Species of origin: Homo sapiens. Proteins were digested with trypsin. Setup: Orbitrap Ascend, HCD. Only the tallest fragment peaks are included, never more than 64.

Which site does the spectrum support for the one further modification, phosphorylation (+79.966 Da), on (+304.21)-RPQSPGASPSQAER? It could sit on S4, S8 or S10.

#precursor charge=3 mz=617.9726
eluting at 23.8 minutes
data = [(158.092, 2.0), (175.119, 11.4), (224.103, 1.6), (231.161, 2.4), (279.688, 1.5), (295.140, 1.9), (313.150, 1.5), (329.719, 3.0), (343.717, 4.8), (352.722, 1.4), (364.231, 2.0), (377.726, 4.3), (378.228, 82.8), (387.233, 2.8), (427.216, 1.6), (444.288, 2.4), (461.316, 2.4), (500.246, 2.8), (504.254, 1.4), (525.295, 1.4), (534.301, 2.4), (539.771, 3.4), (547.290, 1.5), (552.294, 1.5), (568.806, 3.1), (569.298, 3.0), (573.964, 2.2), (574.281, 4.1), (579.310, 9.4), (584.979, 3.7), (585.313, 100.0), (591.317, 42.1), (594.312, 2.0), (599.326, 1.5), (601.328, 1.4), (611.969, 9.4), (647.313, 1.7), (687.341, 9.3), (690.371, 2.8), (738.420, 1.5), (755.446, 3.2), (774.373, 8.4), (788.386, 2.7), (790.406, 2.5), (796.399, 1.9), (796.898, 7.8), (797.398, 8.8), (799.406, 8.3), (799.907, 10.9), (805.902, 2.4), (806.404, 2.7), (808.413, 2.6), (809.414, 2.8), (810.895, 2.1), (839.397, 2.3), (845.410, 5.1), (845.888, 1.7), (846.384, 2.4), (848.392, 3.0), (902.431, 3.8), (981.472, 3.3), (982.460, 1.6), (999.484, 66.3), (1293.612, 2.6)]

The site is S4: (+304.21)-RPQS(+79.97)PGASPSQAER. With the modification on S4 there is a fit to y(7) at 774.373, y(8) at 845.410 and y(10) at 999.484; with it on S8 there is not. Looking at y(6) at 687.341, y(7) at 774.373 and y(10) at 999.484, the match is with S4, not with S10.

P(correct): 0.99
Identified fragments: {"585.31": "precursor-H3PO4+++", "378.23": "b(4)-H3PO4++", "999.48": "y(10)", "175.12": "y(1)", "611.97": "precursor-H2O+++", "687.34": "y(6)", "774.37": "y(7)", "845.41": "y(8)", "343.72": "b(3)++", "574.28": "b(8)-H2O++", "902.43": "y(9)", "539.77": "b(7)++", "981.47": "y(10)-H2O", "755.45": "b(4)-H3PO4", "690.37": "b(11)-H3PO4++", "500.25": "y(10)++", "1293.61": "y(13)-H3PO4", "790.41": "b(13)-H3PO4++", "534.30": "b(8)-H3PO4++", "231.16": "b(1)++", "461.32": "b(1)", "839.40": "b(13)++", "158.09": "y(1)-NH3", "295.14": "int(PSQ-H2O)", "647.31": "y(13)-H3PO4++", "427.22": "b(4)++", "982.46": "y(10)-NH3", "279.69": "b(2)++", "313.15": "int(PSQ)", "504.25": "b(6)++"}